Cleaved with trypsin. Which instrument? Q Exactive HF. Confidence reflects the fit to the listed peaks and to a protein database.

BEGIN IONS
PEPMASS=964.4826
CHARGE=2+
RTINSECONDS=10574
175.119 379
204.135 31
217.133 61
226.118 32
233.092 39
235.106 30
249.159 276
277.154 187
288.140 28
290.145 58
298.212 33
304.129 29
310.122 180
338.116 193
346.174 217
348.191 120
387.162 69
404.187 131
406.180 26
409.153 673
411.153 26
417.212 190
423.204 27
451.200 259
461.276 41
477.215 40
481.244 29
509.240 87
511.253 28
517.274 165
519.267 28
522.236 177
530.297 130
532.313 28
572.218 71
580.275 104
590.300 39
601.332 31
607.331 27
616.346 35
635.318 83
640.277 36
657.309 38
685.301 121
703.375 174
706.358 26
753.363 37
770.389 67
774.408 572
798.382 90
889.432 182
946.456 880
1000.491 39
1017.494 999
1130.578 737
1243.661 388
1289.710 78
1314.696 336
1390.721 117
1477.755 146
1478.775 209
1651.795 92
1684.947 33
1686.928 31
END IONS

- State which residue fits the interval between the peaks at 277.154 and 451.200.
  The spacing comes out at 174.046. That corresponds to cysteine (C) with propionamide, residue mass 174.046.

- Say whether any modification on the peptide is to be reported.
  Yes. On the peptide: propionamide on C3.

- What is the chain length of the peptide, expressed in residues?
  The peptide is 17 residues long.

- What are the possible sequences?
  1. YIC(pam)YALLAGDASVLNDR (90%)

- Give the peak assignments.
  175.12 y1 | 235.11 internal YA | 249.16 a2 | 277.15 b2 | 288.14 internal IC(pam) | 290.15 y2 | 298.21 internal ALL | 310.12 internal C(pam)Y-CO | 338.12 internal C(pam)Y | 348.19 internal YAL | 387.16 y3-NH3 | 404.19 y3 | 409.15 internal C(pam)YA | 423.20 a3 | 451.20 b3 | 461.28 internal YALL | 517.27 y4 | 522.24 internal IC(pam)YA | 616.35 y5 | 657.31 a5 | 685.30 b5 | 703.38 y6 | 770.39 a6 | 774.41 y7 | 798.38 b6 | 889.43 y8 | 946.46 y9 | 1017.49 y10 | 1130.58 y11 | 1243.66 y12 | 1314.70 y13 | 1477.76 y14 | 1651.80 y15

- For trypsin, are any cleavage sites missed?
  No missed cleavages.

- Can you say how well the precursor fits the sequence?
  Calculation gives m/z 964.4828, hence an error of -0.2 ppm.

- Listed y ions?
  y1, y2, y3, y4, y5, y6, y7, y8, y9, y10, y11, y12, y13, y14 and y15.

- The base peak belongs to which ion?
  That peak, m/z 1017.494, is y10: the last 10 residues (AGDASVLNDR), charge 1+.